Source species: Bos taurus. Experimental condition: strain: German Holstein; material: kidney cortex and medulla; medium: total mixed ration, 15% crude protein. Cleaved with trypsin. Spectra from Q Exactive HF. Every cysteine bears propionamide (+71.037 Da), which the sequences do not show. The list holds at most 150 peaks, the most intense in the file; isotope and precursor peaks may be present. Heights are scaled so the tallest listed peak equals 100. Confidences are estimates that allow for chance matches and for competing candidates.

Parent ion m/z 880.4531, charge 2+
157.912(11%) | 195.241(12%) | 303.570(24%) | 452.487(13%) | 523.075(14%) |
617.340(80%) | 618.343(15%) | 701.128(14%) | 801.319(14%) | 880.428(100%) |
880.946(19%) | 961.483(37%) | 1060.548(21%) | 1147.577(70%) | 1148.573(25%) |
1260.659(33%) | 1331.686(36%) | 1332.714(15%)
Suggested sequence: GQGSVALSVTQDPACKK
Confidence: highly likely
Formula: C73H126N22O26S | Precursor mass error: -1.0 ppm | Matched intensity: 57% | Cleavages seen: 6 of 16 | Source protein: 3-hydroxyanthranilate 3,4-dioxygenase (HAAO, Q0VCA8) | Taxon: Bos taurus
Annotated peaks:
| m/z | ion |
|---|---|
| 617.340 | y5 |
| 961.483 | y8 |
| 1060.548 | y9 |
| 1147.577 | y10 |
| 1260.659 | y11 |
| 1331.686 | y12 |
| 618.343 | y5 13C |
| 1148.573 | y10 13C |